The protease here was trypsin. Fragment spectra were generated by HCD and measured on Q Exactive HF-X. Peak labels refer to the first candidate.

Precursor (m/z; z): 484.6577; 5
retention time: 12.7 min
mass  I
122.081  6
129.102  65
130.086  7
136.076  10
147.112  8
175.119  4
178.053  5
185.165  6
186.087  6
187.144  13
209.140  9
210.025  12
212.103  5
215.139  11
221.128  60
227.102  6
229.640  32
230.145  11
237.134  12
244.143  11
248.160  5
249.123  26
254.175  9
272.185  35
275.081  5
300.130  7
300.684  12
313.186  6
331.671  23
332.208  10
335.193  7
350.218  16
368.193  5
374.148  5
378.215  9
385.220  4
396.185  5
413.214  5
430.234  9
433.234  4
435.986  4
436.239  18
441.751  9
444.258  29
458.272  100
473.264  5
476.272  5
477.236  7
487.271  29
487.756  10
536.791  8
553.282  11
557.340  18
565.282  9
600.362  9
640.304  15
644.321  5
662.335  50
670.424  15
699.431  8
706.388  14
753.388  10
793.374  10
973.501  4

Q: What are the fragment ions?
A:
* 129.102 = y1-H2O
* 130.086 = y1-NH3
* 147.112 = y1
* 209.140 = a2
* 237.134 = b2
* 244.143 = b4^2
* 248.160 = y2
* 300.684 = b5^2
* 313.186 = PSK internal
* 331.671 = y6^2
* 332.208 = b3-H2O
* 335.193 = y3
* 350.218 = b3
* 374.148 = VC(cam)N internal
* 430.234 = b7^2
* 436.239 = y4
* 536.791 = b9^2
* 553.282 = y10^2
* 565.282 = y5
* 600.362 = b5
* 644.321 = y6-H2O
* 662.335 = y6
* 699.431 = b6
* 706.388 = b12^2
* 793.374 = y7
* 973.501 = b8

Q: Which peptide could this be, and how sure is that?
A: HVLHLVC(cam)NVKNPSKMPETSTK
P(correct): 99%
Other contenders: -

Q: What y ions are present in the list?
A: y1, y2, y3, y4, y5, y6, y7 and y10.

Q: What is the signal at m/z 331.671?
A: The ion y6^2 accounts for m/z 331.671: the last 6 residues (PETSTK), charge 2+.